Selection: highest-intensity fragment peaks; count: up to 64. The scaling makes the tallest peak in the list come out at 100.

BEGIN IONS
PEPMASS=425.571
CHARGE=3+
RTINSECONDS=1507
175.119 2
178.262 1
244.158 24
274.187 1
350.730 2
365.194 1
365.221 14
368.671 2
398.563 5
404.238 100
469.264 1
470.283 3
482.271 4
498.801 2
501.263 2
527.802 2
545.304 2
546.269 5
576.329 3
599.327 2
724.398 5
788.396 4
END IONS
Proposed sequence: RIM(ox)ELEGRVR [fairly high]
Modifications: oxidation on M3
Peak assignments: 175.119 y1, 274.187 y2, 244.158 y4(2+), 365.221 y6(2+), 546.269 b4, 788.396 b6, 501.263 b8(2+), 470.283 y4-NH3, 599.327 y5-NH3, 482.271 b4-CH4SO, 724.398 b6-CH4SO, 404.238 precursor-CH4SO(3+)

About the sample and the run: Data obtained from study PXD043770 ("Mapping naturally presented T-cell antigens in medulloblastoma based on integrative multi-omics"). The sample under study is from Homo sapiens. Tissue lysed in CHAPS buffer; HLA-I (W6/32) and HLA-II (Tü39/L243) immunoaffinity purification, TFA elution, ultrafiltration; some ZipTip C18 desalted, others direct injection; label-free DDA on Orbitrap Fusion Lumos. There was no protease digestion in this experiment. The instrument in this experiment was Orbitrap Fusion Lumos; ions were fragmented by CID.